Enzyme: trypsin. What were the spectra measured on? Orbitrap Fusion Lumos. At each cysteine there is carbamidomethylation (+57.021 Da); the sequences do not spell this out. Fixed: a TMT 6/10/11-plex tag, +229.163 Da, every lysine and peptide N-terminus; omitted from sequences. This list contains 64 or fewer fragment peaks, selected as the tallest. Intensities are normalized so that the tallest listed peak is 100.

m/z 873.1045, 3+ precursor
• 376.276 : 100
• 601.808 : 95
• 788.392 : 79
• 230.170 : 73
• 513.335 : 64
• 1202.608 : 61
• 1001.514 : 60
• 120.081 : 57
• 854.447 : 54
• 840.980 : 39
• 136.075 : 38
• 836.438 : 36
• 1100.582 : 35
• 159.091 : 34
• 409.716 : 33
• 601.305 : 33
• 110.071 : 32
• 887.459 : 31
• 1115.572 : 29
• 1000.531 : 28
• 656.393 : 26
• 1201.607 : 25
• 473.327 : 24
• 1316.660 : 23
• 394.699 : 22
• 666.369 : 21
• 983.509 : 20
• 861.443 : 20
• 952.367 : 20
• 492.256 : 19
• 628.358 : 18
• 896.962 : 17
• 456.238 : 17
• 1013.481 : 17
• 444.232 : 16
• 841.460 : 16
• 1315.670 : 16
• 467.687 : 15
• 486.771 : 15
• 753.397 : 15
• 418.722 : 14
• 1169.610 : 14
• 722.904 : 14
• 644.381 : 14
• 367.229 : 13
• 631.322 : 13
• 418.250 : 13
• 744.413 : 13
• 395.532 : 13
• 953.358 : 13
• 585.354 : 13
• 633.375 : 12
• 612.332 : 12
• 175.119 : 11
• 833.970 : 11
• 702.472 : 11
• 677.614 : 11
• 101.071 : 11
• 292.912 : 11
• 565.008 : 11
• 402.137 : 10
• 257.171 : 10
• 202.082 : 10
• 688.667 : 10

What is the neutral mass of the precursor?
Subtract 1.00728 from the m/z and multiply the result by 3: 2616.292 Da.

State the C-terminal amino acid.
Lysine (K).

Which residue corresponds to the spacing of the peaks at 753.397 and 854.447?
That is a gap of 101.050, so it matches threonine (T) (residue mass 101.048).

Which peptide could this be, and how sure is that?
#1 STFTSTFVSEWDLVCDHK (0.99)

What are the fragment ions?
376.276,y1
513.335,y2
257.171,y2++
628.358,y3
788.392,y4
394.699,y4++
887.459,y5
444.232,y5++
1115.572,y7
418.250,b2
666.369,b4
753.397,b5
854.447,b6
1001.514,b7
1100.582,b8
1316.660,b10
836.438,b6-H2O
983.509,b7-H2O
1169.610,b9-H2O
110.071,imm H
120.081,imm F
159.091,imm W
230.170,tag ion

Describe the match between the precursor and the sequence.
The deviation from the calculated m/z of 873.1051 is -0.7 ppm.